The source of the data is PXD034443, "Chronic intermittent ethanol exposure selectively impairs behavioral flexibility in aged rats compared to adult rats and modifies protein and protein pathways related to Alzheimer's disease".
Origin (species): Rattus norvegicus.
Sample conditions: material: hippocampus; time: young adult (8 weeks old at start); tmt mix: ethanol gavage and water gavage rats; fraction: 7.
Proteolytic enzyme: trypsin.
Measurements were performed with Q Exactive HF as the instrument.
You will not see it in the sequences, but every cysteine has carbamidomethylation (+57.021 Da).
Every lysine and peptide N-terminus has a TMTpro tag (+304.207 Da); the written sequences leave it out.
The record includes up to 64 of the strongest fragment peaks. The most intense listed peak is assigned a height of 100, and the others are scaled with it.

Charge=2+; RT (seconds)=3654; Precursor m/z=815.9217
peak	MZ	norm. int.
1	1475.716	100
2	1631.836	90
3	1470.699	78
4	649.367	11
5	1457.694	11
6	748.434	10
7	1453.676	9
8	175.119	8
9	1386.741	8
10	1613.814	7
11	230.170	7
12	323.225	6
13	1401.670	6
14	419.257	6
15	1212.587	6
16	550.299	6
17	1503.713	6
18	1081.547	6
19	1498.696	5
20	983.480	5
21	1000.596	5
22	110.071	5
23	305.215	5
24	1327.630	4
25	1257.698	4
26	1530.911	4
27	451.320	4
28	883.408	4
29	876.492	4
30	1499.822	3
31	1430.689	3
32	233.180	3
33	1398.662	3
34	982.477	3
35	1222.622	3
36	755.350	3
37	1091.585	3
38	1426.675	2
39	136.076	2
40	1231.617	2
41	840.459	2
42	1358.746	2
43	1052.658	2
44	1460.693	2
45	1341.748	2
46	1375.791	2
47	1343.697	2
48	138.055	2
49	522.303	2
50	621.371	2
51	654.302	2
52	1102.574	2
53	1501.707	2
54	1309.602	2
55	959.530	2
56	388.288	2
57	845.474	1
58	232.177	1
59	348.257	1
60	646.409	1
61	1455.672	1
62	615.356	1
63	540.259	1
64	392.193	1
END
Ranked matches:
- NMVVQTNMYAR (prob. 0.99)
Formula: C63[13C]7H116N18[15N]2O20S2; Error: -0.2 ppm; Matched intensity: 18%; Cleavages seen: 9 of 10; Protein: PiggyBac transposable element derived 5 (Pgbd5, D3ZSZ4); Position in protein: 136-146; Species: Rattus norvegicus; Measured neutral mass: 1629.829 Da; Residues the ladder does not order: Y9-A10
Assigned peaks:
| m/z | ion |
|---|---|
| 136.076 | Imm-Y |
| 175.119 | y1 |
| 305.215 | intact tag |
| 392.193 | y3-17 |
| 419.257 | b1 |
| 522.303 | a2 |
| 540.259 | y4 |
| 550.299 | b2 |
| 621.371 | a3 |
| 649.367 | b3 |
| 654.302 | y5 |
| 748.434 | b4 |
| 755.350 | y6 |
| 876.492 | b5 |
| 883.408 | y7 |
| 959.530 | b6-18 |
| 982.477 | y8 |
| 1081.547 | y9 |
| 1091.585 | b7 |
| 1212.587 | y10 |
| 1222.622 | b8 |